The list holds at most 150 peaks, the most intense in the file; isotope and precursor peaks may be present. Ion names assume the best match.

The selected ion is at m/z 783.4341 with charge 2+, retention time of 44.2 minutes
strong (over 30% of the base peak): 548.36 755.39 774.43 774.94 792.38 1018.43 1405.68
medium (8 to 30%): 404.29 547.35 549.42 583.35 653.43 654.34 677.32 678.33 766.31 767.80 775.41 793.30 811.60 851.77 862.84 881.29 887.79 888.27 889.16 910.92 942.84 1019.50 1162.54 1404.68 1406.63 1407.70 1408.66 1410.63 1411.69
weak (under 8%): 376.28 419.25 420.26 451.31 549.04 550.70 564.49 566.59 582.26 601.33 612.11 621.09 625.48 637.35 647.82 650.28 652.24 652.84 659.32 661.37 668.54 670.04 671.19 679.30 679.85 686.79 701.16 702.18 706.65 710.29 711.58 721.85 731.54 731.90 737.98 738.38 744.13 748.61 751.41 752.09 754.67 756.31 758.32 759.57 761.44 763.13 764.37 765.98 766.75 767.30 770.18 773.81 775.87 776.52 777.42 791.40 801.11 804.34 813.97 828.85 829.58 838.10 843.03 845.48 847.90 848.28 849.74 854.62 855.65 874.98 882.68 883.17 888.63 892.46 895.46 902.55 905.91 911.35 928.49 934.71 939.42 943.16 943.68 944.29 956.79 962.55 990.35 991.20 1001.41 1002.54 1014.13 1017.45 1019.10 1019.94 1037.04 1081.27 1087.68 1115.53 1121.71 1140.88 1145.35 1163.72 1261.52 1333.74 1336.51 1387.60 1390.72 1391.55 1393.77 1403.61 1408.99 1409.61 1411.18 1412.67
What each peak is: [(451.31, "y(1)"), (548.36, "y(2)"), (677.32, "y(3)"), (1002.54, "y(6)"), (1162.54, "y(7)"), (404.29, "b(1)"), (678.33, "b(3)"), (792.38, "b(4)"), (1018.43, "b(6)"), (1115.53, "b(7)"), (661.37, "b(3)-NH3"), (1001.41, "b(6)-NH3"), (376.28, "a(1)"), (650.28, "a(3)"), (679.30, "b(3) isotope"), (793.30, "b(4) isotope"), (1163.72, "y(7) isotope")]
Peptide: [TMTpro]-VC[Carbamidomethyl]NNPEPK[TMTpro]
ID confidence: almost certain
Close rivals: none close
PTMs: a TMTpro tag on the N-terminus, carbamidomethylation on C2 and a TMTpro tag on K8
Theoretical neutral mass: 1564.8529 Da
Precursor mass error: +0.5 ppm
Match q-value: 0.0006
Measured neutral mass: 1564.854 Da
Order not shown by the fragments: none

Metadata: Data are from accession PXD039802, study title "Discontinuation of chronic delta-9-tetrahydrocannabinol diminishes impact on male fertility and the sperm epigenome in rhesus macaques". The sample was prepared from Macaca mulatta. The peptides come from proteins digested with trypsin. Mass spectrometer used: Orbitrap Fusion. Low-resolution MS/MS; allow 0.5 m/z on fragment masses.